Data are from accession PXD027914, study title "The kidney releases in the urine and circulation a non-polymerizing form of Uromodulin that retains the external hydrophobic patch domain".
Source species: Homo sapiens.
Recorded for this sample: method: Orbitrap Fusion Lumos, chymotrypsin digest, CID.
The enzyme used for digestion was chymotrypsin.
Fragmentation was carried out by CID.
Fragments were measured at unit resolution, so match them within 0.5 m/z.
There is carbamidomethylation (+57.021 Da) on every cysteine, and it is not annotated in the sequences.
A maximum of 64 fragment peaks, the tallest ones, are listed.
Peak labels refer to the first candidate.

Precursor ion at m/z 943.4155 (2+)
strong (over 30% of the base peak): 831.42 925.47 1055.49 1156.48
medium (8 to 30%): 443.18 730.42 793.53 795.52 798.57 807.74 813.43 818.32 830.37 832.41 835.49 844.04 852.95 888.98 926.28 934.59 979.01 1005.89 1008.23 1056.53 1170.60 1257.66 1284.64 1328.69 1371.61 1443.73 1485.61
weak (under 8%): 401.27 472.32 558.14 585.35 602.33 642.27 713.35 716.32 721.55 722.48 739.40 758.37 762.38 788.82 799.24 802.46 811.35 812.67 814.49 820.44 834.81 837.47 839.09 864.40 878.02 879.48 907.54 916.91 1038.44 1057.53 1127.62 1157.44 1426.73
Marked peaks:
443.18  y3 +CTY
558.14  y4 +D
716.32  y6 +SA
830.37  y7 +N
1055.49  y9 +PQ
1156.48  y10 +T
1284.64  y11 +K
1371.61  y12 +S
1485.61  y13 +N
807.74  y14^2 +E
864.40  y15^2 +I
401.27  b4
602.33  b6 +NS
730.42  b7 +K
831.42  b8 +T
1170.60  b11 +PQN
1257.66  b12 +S
1328.69  b13 +A
1443.73  b14 +D
852.95  b16^2 +CT
585.35  b6-NH3
713.35  b7-NH3
813.43  b8-H2O
1426.73  b14-NH3
934.59  prec-H2O^2
832.41  b8 iso1
1157.44  y10 iso1
Top candidate: TGIENSKTPQNSADCTY
Estimated probability: 0.99
Alternative assignments: -
Mass error: +0.3 ppm
Explained intensity: 56%
Precursor neutral mass: 1884.816 Da
Peptide ends: one end was not made by the enzyme
Residues whose order the peaks leave open: T1-G2, P9-Q10, C15-T16